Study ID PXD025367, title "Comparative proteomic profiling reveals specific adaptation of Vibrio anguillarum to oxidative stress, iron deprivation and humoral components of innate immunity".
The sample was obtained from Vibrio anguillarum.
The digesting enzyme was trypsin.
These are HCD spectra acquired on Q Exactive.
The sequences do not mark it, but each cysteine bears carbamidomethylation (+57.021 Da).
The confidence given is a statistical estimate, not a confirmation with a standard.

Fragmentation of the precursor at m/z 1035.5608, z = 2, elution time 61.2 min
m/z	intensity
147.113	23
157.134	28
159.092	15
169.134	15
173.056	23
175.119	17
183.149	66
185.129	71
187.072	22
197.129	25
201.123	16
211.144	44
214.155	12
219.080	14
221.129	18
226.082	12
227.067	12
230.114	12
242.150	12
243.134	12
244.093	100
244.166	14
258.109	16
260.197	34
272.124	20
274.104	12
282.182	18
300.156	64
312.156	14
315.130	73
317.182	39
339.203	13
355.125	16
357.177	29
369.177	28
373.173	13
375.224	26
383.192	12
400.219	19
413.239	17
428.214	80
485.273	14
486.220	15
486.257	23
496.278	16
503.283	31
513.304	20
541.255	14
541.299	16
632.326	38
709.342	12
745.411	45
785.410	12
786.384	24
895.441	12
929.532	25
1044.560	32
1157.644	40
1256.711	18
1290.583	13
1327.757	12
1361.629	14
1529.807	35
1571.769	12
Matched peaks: 147.113: y1+, 157.134: a2+, 185.129: b2+, 187.072: internal AD, 201.123: internal IS, 214.155: internal QI-CO, 230.114: internal EQ-CO, 242.150: internal QI, 243.134: internal LE, 244.093: internal DQ, 258.109: internal EQ, 260.197: y2+, 274.104: internal SDA, 300.156: b3+, 315.130: internal ADQ, 357.177: internal DQI, 373.173: internal SDAV, 375.224: y3+, 400.219: a4+, 413.239: internal LDAI, 428.214: b4+, 485.273: y4-H2O+, 486.220: internal LEQD, 486.257: y4-NH3+, 503.283: y4+, 513.304: a5+, 541.299: b5+, 632.326: y5+, 745.411: y6+, 929.532: y8+, 1044.560: y9+, 1157.644: y10+, 1256.711: y11+, 1327.757: y12+, 1529.807: y14+
Suggested sequence: IADQISDAVLDAILEQDIK
Probability: 90%
Modified residues: none
Molecular formula: C90H152N22O33
Calculated monoisotopic mass: 2069.0892 Da
Mass error: +8.6 ppm
Bond coverage: 15 of 18
Source protein: S-adenosylmethionine synthase (metK, A0A1Y0P3S4)
Protein positions: 19-37
Taxon: Vibrio anguillarum
Order not fixed by the main ion series: I1-A2, S6-D7, A12-I13